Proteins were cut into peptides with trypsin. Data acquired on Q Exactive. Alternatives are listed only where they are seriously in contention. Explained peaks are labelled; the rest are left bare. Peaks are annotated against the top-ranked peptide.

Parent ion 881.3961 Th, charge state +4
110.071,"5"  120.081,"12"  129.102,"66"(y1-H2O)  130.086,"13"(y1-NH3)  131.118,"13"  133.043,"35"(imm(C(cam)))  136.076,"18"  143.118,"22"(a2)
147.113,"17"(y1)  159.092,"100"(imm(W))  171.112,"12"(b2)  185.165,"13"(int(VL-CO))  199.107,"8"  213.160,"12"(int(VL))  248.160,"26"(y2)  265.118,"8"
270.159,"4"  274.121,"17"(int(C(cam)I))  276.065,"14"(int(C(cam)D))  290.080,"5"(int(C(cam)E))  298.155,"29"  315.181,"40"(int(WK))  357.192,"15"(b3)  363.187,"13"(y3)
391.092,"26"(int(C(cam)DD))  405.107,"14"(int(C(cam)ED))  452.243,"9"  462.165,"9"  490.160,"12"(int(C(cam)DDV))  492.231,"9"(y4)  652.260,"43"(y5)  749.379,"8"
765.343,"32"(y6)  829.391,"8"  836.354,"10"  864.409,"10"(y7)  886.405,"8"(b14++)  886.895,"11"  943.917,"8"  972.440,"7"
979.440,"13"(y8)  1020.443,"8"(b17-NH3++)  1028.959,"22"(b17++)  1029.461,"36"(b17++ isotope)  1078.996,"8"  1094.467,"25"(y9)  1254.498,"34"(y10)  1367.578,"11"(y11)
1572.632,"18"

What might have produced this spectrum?
AVWKPEPC(cam)RVC(cam)IC(cam)DNGNVLC(cam)DDVIC(cam)EDTK
Assignment confidence: almost certain, 99%
Lower-ranked matches: none close

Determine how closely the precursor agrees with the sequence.
The computed m/z is 881.3949; the error is therefore +1.3 ppm.